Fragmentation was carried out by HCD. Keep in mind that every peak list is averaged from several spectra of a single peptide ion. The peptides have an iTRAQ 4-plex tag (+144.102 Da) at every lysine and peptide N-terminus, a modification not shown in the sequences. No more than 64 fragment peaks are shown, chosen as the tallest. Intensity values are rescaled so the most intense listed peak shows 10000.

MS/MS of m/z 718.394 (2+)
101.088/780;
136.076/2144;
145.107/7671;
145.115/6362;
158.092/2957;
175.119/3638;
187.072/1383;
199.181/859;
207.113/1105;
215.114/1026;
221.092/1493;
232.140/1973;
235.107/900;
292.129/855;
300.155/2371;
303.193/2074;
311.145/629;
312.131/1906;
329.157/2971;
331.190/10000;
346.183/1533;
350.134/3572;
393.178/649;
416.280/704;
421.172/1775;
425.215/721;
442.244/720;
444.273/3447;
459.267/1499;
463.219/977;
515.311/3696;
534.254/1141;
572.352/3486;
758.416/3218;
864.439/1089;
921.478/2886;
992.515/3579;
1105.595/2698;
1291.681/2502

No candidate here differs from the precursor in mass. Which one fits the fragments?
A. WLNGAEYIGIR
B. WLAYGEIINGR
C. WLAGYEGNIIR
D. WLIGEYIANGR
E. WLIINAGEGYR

Option B. Matched fragment ions of the b and y series: 5 for A, 13 for B, 9 for C, 7 for D and 5 for E.

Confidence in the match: 99%
Ions assigned: 175.119: y1, 232.140: y2, 346.183: y3, 459.267: y4, 572.352: y5, 758.416: y7, 921.478: y8, 992.515: y9, 1105.595: y10, 331.190: b1, 444.273: b2, 515.311: b3, 864.439: b6, 158.092: y1-NH3, 215.114: y2-NH3, 329.157: y3-NH3, 442.244: y4-NH3, 303.193: a1, 416.280: a2, 187.072: internal GE, 207.113: internal AY-CO, 221.092: internal YG, 235.107: internal AY, 292.129: internal AYG, 300.155: internal GEI, 350.134: internal YGE, 421.172: internal AYGE, 463.219: internal YGEI, 136.076: immonium Y, 145.107: cleaved tag